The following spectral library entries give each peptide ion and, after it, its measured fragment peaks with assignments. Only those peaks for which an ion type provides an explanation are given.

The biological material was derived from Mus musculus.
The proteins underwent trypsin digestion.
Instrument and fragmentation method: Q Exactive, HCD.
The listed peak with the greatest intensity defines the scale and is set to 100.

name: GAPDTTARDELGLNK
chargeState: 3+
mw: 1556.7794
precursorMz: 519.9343
129.066 (9) "b2"
129.103 (22) "y1-H2O"
130.087 (8) "y1-NH3"
147.113 (12) "y1"
185.092 (11) "int. PD-CO"
213.088 (15) "int. PD"
226.119 (11) "b3"
244.130 (5) "y2-NH3"
261.156 (11) "y2"
314.134 (3) "int. PDT"
374.241 (2) "y3"
431.263 (4) "y4"
477.249 (100) "y13+++"
508.281 (3) "y9++"
544.346 (3) "y5"
558.804 (9) "y10++"
600.324 (2) "y11-H2O++"
600.819 (3) "y11-NH3++"
609.329 (37) "y11++"
642.319 (3) "int. PDTTAR"
657.836 (5) "y12-H2O++"
658.336 (6) "y12-H2O++ isotope"
666.843 (54) "y12++"
673.387 (2) "y6"
706.365 (4) "y13-H2O++"
715.369 (45) "y13++"
Probability correct: 99%